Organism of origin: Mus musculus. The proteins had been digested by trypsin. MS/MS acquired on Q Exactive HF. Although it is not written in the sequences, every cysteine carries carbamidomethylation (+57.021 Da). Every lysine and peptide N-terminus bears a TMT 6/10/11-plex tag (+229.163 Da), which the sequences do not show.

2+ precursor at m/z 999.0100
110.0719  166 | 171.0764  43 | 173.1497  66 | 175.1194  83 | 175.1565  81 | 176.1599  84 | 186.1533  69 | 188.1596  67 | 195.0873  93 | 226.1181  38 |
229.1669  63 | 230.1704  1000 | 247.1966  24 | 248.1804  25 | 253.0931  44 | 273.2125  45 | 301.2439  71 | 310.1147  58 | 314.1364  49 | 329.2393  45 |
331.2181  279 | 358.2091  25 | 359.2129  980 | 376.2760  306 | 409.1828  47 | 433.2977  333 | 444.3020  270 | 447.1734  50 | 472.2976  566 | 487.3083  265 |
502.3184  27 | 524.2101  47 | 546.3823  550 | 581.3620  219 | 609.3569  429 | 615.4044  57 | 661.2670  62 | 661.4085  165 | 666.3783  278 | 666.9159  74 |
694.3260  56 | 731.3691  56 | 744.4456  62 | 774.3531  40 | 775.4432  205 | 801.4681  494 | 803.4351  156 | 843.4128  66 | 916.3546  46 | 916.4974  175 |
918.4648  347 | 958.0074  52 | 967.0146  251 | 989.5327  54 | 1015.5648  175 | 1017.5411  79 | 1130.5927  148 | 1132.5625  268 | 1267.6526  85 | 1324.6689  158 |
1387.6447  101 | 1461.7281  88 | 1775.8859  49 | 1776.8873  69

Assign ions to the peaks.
{"y(1) +K": 376.2760, "y(2) +G": 433.2977, "y(3) +L": 546.3823, "y(4) +D": 661.4085, "b(1) +E": 359.2129, "b(2) +I": 472.2976, "b(3) +H": 609.3569, "b(4) +G": 666.3783, "b(5) +H": 803.4351, "b(6) +D": 918.4648, "b(7) +V": 1017.5411, "b(8) +D": 1132.5625, "y(5)-CH4SO": 744.4456, "y(6)-CH4SO": 801.4681, "y(7)-CH4SO": 916.4974, "y(8)-CH4SO": 1015.5648, "y(9)-CH4SO": 1130.5927, "y(10)-CH4SO": 1267.6526, "y(11)-CH4SO": 1324.6689, "y(12)-CH4SO": 1461.7281, "b(11)-CH4SO": 1387.6447, "a(1)": 331.2181, "a(2)": 444.3020, "a(3)": 581.3620, "a(5)": 775.4432, "a(7)": 989.5327, "parent-CH4SO^2+": 967.0146, "int(HG)": 195.0873, "int(HD)": 253.0931, "int(GHD)": 310.1147, "int(GHDV)": 409.1828, "int(HGHD)": 447.1734, "Imm-H": 110.0719, "intact tag": 230.1704}

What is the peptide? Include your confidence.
{"EIHGHDVDGM[+15.9949]DLGK": "highly likely, 90%"}

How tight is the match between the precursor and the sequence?
The computed m/z is 999.0118; the error is therefore -1.8 ppm.

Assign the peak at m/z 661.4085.
m/z 661.4085 is assigned as y(4), that is, the last 4 residues (DLGK), charge 1+.

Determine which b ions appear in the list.
b1, b2, b3, b4, b5, b6, b7 and b8.